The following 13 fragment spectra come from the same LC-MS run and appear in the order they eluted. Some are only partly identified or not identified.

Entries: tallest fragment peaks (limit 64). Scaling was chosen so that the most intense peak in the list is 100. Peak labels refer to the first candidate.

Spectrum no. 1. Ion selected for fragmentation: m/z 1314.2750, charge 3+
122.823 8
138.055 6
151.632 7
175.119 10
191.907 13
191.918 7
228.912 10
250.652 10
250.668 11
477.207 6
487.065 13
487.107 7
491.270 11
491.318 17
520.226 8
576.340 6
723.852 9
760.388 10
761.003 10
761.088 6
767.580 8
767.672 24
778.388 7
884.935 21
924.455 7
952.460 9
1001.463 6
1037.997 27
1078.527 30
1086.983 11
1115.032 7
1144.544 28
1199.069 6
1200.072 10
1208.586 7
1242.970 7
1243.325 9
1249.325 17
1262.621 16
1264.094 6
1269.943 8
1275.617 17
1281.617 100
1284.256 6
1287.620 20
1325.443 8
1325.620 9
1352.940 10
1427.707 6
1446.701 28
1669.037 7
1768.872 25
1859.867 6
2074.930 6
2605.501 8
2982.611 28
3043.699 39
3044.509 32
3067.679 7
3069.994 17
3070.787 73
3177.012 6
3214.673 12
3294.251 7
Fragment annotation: 175.119 y1; 924.455 y10; 1078.527 y12; 1262.621 y14; 1446.701 y16; 723.852 y16^2+; 1768.872 y20; 884.935 y20^2+; 1144.544 y26^2+; 1208.586 y27^2+; 576.340 b2; 1086.983 b17^2+; 1200.072 y27-NH3^2+; 1264.094 y28-NH3^2+; 760.388 b4-H3PO4; 1427.707 b10-H3PO4; 778.388 b11-H3PO4^2+; 952.460 b15-H3PO4^2+; 1037.997 b17-H3PO4^2+; 1115.032 b19-H3PO4^2+; 1199.069 b21-H3PO4^2+; 1281.617 p-H3PO4^3+; 520.226 PGGHGN internal
Proposed sequence: (tmtpro)-RDS(ph)DMASHIQQPGGHGNPGPAPSPSPGPGPGPGASER (prob. 0.50); else (tmtpro)-RDSDMAS(ph)HIQQPGGHGNPGPAPSPSPGPGPGPGASER (prob. 0.40)
The doubt is over which residue is modified.

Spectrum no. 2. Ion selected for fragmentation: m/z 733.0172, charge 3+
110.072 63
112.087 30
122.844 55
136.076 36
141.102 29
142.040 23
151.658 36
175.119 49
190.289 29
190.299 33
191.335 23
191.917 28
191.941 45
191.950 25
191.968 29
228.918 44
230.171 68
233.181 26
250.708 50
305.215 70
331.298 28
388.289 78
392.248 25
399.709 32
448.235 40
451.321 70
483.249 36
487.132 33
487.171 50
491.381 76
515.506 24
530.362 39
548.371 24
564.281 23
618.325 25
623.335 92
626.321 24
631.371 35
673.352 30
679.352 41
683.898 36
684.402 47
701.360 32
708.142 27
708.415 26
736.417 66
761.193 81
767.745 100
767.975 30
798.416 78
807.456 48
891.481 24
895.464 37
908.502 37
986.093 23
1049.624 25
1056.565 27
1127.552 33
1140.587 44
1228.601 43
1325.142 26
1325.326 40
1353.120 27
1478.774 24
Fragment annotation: 175.119 y1; 618.325 y6; 392.248 b1; 623.335 b4; 736.417 b5; 807.456 b6; 908.502 b7; 701.360 y7-CH4SO; 798.416 y8-CH4SO; 895.464 y9-CH4SO; 1140.587 b9-H3PO4; 112.087 imm. R-NH3; 136.076 imm. Y; 305.215 cleaved tag
Proposed sequence: (tmtpro)-SSSGLATYS(ph)PPM(ox)GAVSER (prob. 0.85)
Elemental formula: C83[13C]7H147N22[15N]2O35PS
Calculated monoisotopic mass: 2196.0095 Da
Mass error: +9.2 ppm
Backbone bonds with an ion: 7 of 17

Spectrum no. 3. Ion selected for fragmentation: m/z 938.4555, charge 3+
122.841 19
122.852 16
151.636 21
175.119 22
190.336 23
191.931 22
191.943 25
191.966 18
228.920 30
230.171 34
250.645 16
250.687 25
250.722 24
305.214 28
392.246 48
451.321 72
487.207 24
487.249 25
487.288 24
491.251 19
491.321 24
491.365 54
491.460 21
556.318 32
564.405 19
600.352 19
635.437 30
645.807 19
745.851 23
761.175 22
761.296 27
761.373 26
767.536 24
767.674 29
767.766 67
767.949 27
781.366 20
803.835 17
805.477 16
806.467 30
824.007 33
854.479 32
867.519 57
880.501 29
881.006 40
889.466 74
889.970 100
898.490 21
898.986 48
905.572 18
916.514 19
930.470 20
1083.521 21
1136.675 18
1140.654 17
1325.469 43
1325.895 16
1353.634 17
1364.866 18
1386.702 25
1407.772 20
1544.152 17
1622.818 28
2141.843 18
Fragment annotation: 451.321 y1; 564.405 y2; 635.437 y3; 905.572 y7; 1136.675 y10; 1407.772 y13; 556.318 b2; 803.835 b12^2+; 305.214 cleaved tag
Proposed sequence: (tmtpro)-NHPGSDTS(ph)PEAEASSGGGGVALK(tmtpro) (prob. 0.55); else (tmtpro)-NHPGS(ph)DTSPEAEASSGGGGVALK(tmtpro) (prob. 0.20); else (tmtpro)-NHPGSDT(ph)SPEAEASSGGGGVALK(tmtpro) (prob. 0.15)
The doubt is over which residue is modified.

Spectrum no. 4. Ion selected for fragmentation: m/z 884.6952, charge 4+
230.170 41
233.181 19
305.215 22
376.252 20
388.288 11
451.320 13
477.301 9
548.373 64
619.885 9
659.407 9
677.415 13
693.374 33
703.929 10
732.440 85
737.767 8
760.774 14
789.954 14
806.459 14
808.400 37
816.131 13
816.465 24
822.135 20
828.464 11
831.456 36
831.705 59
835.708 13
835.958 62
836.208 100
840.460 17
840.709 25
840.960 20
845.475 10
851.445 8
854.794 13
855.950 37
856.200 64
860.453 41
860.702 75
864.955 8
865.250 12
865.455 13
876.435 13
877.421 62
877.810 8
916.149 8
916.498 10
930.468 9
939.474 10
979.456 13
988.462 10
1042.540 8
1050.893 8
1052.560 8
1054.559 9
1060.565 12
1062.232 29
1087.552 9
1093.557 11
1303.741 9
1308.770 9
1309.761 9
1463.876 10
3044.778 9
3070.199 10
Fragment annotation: 451.320 y1; 548.373 y2; 677.415 y3; 806.459 y4; 619.885 y5^2+; 703.929 y7^2+; 1463.876 y8; 732.440 y8^2+; 789.954 y9^2+; 737.767 y12^3+; 854.794 y15^3+; 376.252 b1; 477.301 b2; 693.374 b4; 659.407 y3-H2O; 845.475 y10-H2O^2+; 876.435 b6-H3PO4; 305.215 cleaved tag
Proposed sequence: (tmtpro)-ATTDNS(ph)PS(ph)SK(tmtpro)AEDGPAK(tmtpro)EEPK(tmtpro) (prob. 0.40); else (tmtpro)-ATTDNS(ph)PSS(ph)K(tmtpro)AEDGPAK(tmtpro)EEPK(tmtpro) (prob. 0.35); else (tmtpro)-ATTDNSPS(ph)S(ph)K(tmtpro)AEDGPAK(tmtpro)EEPK(tmtpro) (prob. 0.20)
The doubt is over which residue is modified.

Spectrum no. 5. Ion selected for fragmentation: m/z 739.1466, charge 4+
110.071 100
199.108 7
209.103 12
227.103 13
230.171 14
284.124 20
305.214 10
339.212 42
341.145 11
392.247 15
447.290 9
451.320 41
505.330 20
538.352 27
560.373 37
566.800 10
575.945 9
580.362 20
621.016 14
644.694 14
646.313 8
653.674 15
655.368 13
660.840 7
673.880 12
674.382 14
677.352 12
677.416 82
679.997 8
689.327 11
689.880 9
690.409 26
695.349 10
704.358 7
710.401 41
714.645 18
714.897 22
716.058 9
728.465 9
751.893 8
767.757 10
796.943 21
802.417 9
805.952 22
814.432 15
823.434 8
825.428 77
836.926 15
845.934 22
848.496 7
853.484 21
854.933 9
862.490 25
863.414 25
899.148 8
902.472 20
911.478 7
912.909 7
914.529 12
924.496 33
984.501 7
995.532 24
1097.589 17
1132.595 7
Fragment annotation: 451.320 y1; 538.352 y2; 710.401 y4; 825.428 y5; 924.496 y6; 995.532 y7; 1132.595 y8; 566.800 y8^2+; 392.247 b1; 660.840 b6^2+; 704.358 b7^2+; 854.933 b10^2+; 911.478 b11^2+; 653.674 b12^3+; 677.352 b13^3+; 655.368 b7-H3PO4^2+; 695.349 b7-H2O^2+; 751.893 b8-H2O^2+; 802.417 b9-H2O^2+; 805.952 b10-H3PO4^2+; 845.934 b10-H2O^2+; 862.490 b11-H3PO4^2+; 902.472 b11-H2O^2+; 714.645 p-H3PO4^4+; 209.103 HA internal; 110.071 imm. H; 305.214 cleaved tag; 714.897 p-H3PO4^4+ 13C
Proposed sequence: (tmtpro)-SAK(tmtpro)S(ph)EESLTSLHAVDGDSK(tmtpro) (prob. 0.65); else (tmtpro)-SAK(tmtpro)SEES(ph)LTSLHAVDGDSK(tmtpro) (prob. 0.15); else (tmtpro)-S(ph)AK(tmtpro)SEESLTSLHAVDGDSK(tmtpro) (prob. 0.10)
The doubt is over which residue is modified.

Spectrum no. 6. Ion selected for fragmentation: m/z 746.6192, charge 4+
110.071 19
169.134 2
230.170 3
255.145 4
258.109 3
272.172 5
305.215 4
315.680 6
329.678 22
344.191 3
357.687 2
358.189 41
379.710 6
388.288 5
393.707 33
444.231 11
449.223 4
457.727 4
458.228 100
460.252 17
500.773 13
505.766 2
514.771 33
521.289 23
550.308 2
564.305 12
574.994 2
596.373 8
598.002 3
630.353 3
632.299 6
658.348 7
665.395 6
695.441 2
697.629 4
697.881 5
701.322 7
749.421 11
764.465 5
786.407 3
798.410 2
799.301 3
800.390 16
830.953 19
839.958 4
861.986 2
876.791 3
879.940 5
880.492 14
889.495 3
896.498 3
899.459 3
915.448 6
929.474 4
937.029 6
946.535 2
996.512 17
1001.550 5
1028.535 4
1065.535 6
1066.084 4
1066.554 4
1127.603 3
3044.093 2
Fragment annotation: 272.172 y2; 460.252 y4; 632.299 y6; 799.301 y7; 521.289 b2; 658.348 b3; 329.678 b3^2+; 358.189 b4^2+; 786.407 b5; 393.707 b5^2+; 915.448 b6; 458.228 b6^2+; 1028.535 b7; 514.771 b7^2+; 1127.603 b8; 564.305 b8^2+; 861.986 b10^2+; 574.994 b10^3+; 255.145 y2-NH3; 701.322 y7-H3PO4; 800.390 y8-H3PO4; 899.459 y9-H3PO4; 996.512 y10-H3PO4; 798.410 y12-H3PO4^2+; 879.940 y13-H3PO4^2+; 929.474 y14-H3PO4^2+; 449.223 b6-H2O^2+; 505.766 b7-H2O^2+; 896.498 b11-H3PO4^2+; 630.353 a3; 258.109 GAE internal; 596.373 YK(tmtpro) internal; 695.441 VYK(tmtpro) internal; 110.071 imm. H; 305.215 cleaved tag
Proposed sequence: (tmtpro)-TDHGAEIVYK(tmtpro)S(ph)PVVS(ph)GDTSPR (prob. 0.99)
Elemental formula: C111[13C]14H203N29[15N]4O46P2
Calculated monoisotopic mass: 2982.4386 Da
Mass error: +3.0 ppm
Backbone bonds with an ion: 12 of 20

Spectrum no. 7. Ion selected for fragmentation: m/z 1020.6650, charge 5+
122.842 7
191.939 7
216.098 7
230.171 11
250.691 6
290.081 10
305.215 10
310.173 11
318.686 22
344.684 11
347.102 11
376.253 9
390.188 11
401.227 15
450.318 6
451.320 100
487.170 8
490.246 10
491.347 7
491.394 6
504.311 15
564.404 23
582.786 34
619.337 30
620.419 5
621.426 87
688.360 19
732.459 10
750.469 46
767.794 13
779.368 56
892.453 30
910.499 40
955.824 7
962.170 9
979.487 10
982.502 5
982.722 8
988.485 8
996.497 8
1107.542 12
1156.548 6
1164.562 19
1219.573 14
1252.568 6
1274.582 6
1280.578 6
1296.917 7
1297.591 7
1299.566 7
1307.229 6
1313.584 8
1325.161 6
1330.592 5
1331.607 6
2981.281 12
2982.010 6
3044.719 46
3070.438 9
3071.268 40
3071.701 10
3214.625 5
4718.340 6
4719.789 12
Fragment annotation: 451.320 y1; 564.404 y2; 621.426 y3; 750.469 y4; 910.499 y5; 376.253 b1; 504.311 b2; 619.337 b3; 779.368 b4; 892.453 b5; 979.487 b6; 1107.542 b7; 1164.562 b8; 1219.573 b20^2+; 732.459 y4-H2O; 216.098 SQ internal; 290.081 C(cam)E internal; 347.102 C(cam)EG internal; 305.215 cleaved tag
Proposed sequence: (tmtpro)-AQDC(cam)ISQGPSPTPTHGYAHQPPLM(ox)HS(ph)ESMEEDC(cam)LC(cam)EGLK(tmtpro) (prob. 0.25); else (tmtpro)-AQDC(cam)ISQGPSPTPTHGYAHQPPLMHS(ph)ESM(ox)EEDC(cam)LC(cam)EGLK(tmtpro) (prob. 0.25); else (tmtpro)-AQDC(cam)ISQGPSPTPTHGYAHQPPLM(ox)HSES(ph)MEEDC(cam)LC(cam)EGLK(tmtpro) (prob. 0.25)
The doubt is over which residue is modified.

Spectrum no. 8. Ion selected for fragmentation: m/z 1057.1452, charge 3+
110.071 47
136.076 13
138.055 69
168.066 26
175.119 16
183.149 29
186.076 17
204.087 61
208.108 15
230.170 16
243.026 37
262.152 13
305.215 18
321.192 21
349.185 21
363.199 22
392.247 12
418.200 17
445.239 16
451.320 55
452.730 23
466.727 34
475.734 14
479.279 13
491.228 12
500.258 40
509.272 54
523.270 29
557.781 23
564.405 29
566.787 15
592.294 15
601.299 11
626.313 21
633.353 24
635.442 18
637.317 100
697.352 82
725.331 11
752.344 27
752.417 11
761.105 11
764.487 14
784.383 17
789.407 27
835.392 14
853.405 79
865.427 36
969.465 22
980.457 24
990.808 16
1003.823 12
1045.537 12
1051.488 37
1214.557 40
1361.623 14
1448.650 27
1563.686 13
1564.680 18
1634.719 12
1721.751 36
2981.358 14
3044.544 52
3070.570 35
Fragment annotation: 175.119 y1; 262.152 y2; 363.199 y3; 500.258 y4; 637.317 y5; 752.344 y6; 865.427 y7; 980.457 y8; 1051.488 y9; 1214.557 y10; 1361.623 y11; 1563.686 y13; 1634.719 y14; 392.247 b1; 479.279 b2; 626.313 b3; 697.352 b4; 784.383 b5; 1721.751 b14; 633.353 b4-CH4SO; 853.405 b6-H3PO4; 110.071 imm. H; 136.076 imm. Y; 305.215 cleaved tag; 1564.680 y13 13C
Proposed sequence: (tmtpro)-SSM(ox)ASS(ph)PISSISADSFYADIDHHTSR (prob. 0.95)
Elemental formula: C124[13C]7H203N34[15N]2O51PS
Calculated monoisotopic mass: 3168.4032 Da
Mass error: +3.3 ppm
Backbone bonds with an ion: 19 of 25

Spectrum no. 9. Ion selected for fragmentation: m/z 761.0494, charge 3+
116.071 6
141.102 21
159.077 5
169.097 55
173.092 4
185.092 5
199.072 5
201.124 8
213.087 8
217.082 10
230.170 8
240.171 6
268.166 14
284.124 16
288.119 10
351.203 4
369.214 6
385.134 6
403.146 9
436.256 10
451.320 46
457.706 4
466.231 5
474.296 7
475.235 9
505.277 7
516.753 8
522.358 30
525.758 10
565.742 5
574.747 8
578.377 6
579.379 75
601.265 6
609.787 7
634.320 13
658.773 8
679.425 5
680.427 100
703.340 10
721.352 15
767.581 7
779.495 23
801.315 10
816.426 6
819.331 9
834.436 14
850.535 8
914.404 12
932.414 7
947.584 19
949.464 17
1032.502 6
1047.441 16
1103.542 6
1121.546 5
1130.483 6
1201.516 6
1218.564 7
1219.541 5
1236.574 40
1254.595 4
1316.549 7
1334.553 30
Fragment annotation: 451.320 y1; 522.358 y2; 579.379 y3; 680.427 y4; 779.495 y5; 850.535 y6; 947.584 y7; 474.296 y7^2+; 436.256 b1; 819.331 b4; 932.414 b5; 1047.441 b6; 1334.553 b9; 505.277 b2-H3PO4; 634.320 b3-H3PO4; 721.352 b4-H3PO4; 801.315 b4-H2O; 834.436 b5-H3PO4; 914.404 b5-H2O; 949.464 b6-H3PO4; 1130.483 b7-H2O; 1121.546 b8-H3PO4; 1201.516 b8-H2O; 1236.574 b9-H3PO4; 1316.549 b9-H2O; 141.102 PA-CO internal; 159.077 TG internal; 169.097 PA internal; 173.092 TA internal; 185.092 DP-CO internal; 199.072 ES-H2O internal; 201.124 SL internal; 213.087 DP internal; 217.082 ES internal; 268.166 PAV internal; 284.124 ADP internal; 288.119 DTA internal; 369.214 PAVT internal; 403.146 DTAD internal
Proposed sequence: (tmtpro)-MS(ph)ESLDTADPAVTGAK(tmtpro) (prob. 0.99)
Elemental formula: C81[13C]14H160N19[15N]4O36PS
Calculated monoisotopic mass: 2280.1206 Da
Mass error: +2.5 ppm
Backbone bonds with an ion: 11 of 15

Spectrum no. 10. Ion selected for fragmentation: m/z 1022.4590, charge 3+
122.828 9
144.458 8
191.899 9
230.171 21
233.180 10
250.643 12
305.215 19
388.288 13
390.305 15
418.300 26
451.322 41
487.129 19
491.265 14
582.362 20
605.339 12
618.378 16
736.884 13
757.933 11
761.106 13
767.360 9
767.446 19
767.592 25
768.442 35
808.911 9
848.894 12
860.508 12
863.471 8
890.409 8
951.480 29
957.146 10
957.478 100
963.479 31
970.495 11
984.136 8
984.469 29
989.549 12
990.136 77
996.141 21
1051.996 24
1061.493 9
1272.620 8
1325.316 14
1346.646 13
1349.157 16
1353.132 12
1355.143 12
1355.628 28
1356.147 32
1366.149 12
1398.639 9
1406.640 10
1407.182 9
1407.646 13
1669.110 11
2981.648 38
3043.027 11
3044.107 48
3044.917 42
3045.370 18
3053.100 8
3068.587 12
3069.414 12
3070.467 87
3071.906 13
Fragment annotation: 451.322 y1; 582.362 y2; 768.442 y3; 970.495 y5; 1272.620 y8; 418.300 b1; 618.378 b3; 860.508 b5; 989.549 b6; 390.305 a1; 305.215 cleaved tag
Proposed sequence: (tmtpro)-IAELEEERS(ph)QGS(ph)TSNSDWMK(tmtpro) (prob. 0.65); else (tmtpro)-IAELEEERSQGS(ph)TS(ph)NSDWMK(tmtpro) (prob. 0.05)
The doubt is over which residue is modified.

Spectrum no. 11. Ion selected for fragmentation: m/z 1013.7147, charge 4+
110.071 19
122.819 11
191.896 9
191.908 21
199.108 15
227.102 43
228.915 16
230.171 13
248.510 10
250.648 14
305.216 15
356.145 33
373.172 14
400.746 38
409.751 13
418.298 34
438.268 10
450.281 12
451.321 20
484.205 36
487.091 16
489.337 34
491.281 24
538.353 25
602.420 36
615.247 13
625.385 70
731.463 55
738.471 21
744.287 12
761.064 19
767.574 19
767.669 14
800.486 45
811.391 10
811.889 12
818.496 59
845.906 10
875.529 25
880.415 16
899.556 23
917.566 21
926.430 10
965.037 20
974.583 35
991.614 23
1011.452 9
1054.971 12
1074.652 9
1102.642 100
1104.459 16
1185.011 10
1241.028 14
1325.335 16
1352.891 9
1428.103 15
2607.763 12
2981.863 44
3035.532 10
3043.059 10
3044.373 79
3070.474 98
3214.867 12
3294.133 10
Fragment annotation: 451.321 y1; 538.353 y2; 625.385 y3; 738.471 y4; 875.529 y5; 438.268 y5^2+; 811.391 y12^2+; 418.298 b1; 489.337 b2; 602.420 b3; 731.463 b4; 818.496 b5; 917.566 b6; 974.583 b7; 1102.642 b8; 845.906 y13-H3PO4^2+; 1011.452 y16-H3PO4^2+; 1054.971 y17-H3PO4^2+; 1185.011 y19-H3PO4^2+; 800.486 b5-H2O; 899.556 b6-H2O; 1074.652 a8; 199.108 PE-CO internal; 227.102 PE internal; 356.145 PEE internal; 373.172 ESVG internal; 484.205 QPEE internal; 615.247 PEEQM internal; 744.287 PEEQME internal; 110.071 imm. H; 305.216 cleaved tag; 811.889 y12^2+ 13C
Proposed sequence: (tmtpro)-IALESVGQPEEQMESGNC(cam)S(ph)GGDDDWTHLSSK(tmtpro) (prob. 0.95)
Elemental formula: C153[13C]14H262N41[15N]4O65PS2
Calculated monoisotopic mass: 4050.8110 Da
Mass error: +4.6 ppm
Backbone bonds with an ion: 14 of 30

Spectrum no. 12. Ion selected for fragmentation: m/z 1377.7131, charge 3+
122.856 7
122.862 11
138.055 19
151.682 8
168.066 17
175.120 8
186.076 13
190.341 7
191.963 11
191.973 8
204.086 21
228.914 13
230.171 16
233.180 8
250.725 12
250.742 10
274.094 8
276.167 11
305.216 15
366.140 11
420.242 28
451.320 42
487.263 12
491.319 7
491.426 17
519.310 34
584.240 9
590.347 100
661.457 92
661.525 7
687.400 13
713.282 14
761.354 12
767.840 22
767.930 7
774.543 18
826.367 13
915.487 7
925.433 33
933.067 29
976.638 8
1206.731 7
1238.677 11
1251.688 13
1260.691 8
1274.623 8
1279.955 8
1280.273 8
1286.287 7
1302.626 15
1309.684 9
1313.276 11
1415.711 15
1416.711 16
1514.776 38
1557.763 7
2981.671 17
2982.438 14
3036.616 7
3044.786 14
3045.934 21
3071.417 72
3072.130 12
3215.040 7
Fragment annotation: 451.320 y1; 661.457 y3; 774.543 y4; 976.638 y6; 1206.731 y8; 933.067 y11^2+; 420.242 b1; 519.310 b2; 590.347 b3; 687.400 b4; 915.487 b6; 1302.626 b9; 1415.711 b10; 1514.776 b11; 491.319 a2; 1274.623 a9; 584.240 PPMEE internal; 713.282 PPMEEE internal; 305.216 cleaved tag; 1416.711 b10 13C
Proposed sequence: (tmtpro)-DVAPPMEEEIVPGNDTTS(ph)PK(tmtpro)ETETTLPIK(tmtpro) (prob. 0.80); else (tmtpro)-DVAPPMEEEIVPGNDT(ph)TSPK(tmtpro)ETETTLPIK(tmtpro) (prob. 0.10); else (tmtpro)-DVAPPMEEEIVPGNDTT(ph)SPK(tmtpro)ETETTLPIK(tmtpro) (prob. 0.10)
The doubt is over which residue is modified.

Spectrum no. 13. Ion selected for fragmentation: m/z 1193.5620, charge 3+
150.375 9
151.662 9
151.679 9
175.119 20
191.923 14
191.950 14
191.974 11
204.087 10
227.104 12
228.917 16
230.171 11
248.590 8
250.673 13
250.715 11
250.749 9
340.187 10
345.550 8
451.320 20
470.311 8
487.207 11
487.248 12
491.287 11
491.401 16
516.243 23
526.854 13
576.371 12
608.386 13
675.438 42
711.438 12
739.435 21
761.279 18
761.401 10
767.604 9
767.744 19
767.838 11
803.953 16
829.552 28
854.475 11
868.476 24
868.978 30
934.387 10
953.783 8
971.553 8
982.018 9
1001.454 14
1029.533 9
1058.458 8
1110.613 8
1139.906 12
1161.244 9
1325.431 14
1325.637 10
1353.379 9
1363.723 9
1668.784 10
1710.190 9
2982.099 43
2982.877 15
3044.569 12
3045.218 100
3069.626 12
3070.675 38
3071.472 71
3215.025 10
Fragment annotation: 175.119 y1; 516.243 y4; 470.311 b3^2+; 526.854 b4^2+; 608.386 b5^2+; 739.435 b7^2+; 803.953 b8^2+; 868.476 b9^2+; 1001.454 y9-H3PO4; 868.978 b9^2+ 13C
Proposed sequence: (tmtpro)-K(tmtpro)TTLYFDEEPELEM(ox)ESLTDS(ph)PEDR (prob. 0.65); else (tmtpro)-K(tmtpro)TTLYFDEEPELEM(ox)ES(ph)LTDSPEDR (prob. 0.15); else (tmtpro)-K(tmtpro)TTLYFDEEPELEM(ox)ESLT(ph)DSPEDR (prob. 0.05)
The doubt is over which residue is modified.

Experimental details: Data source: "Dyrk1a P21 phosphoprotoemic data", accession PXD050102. The sample was prepared from Mus musculus. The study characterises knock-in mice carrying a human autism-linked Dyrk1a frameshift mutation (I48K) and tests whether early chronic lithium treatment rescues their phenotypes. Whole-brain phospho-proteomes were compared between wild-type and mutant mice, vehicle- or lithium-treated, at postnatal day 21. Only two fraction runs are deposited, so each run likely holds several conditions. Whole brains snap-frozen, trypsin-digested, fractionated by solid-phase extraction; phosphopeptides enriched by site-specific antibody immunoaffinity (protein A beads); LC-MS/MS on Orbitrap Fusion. Conditions of this sample: material: whole brain; time: postnatal day 21; extract: phosphopeptide immunoaffinity enrichment. The enzyme used for digestion was trypsin. Instrument: Orbitrap Fusion (fragmentation by HCD).